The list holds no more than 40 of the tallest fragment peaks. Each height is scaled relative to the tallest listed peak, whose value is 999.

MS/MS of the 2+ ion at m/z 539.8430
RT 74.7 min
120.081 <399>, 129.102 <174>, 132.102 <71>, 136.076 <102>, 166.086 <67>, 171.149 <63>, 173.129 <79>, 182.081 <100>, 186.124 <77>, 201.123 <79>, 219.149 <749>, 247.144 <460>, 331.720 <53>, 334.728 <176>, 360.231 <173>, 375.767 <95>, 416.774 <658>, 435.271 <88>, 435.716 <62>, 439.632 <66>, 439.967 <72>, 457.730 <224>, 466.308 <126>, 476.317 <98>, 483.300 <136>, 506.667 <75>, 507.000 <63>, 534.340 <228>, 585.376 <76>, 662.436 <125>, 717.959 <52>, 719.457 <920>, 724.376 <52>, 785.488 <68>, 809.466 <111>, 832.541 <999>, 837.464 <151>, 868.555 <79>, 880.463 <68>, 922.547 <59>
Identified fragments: y1 132.102; y3 435.271; y4 534.340; y5 662.436; y5^2+ 331.720; y6 719.457; y7 832.541; y7^2+ 416.774; y8^2+ 466.308; b2 247.144; b3 360.231; a2 219.149; internal GK 186.124; immonium F 120.081
Match: FVLGKVFRL (prob. 99%)
PTMs: none | Monoisotopic mass: 1077.6699 Da | Precursor error: +1.4 ppm | Share of listed intensity explained: 68% | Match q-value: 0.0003 | Source protein: Hepatic sodium/bile acid cotransporter (SLC10A1, Q14973) | Precursor neutral mass: 1077.671 Da | Stretches of unproven order: F7-R8

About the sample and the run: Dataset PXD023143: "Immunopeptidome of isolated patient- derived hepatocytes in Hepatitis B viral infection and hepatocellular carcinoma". The biological source of the sample is Homo sapiens. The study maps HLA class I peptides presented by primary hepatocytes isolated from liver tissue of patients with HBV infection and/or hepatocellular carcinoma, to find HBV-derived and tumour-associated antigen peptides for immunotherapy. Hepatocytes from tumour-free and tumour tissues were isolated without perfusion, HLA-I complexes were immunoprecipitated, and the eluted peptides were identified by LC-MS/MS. Experimental condition: extract: HLA-I bound peptides (immunoprecipitation). No protease was added before measurement. Which instrument and fragmentation? Orbitrap Fusion Lumos and HCD.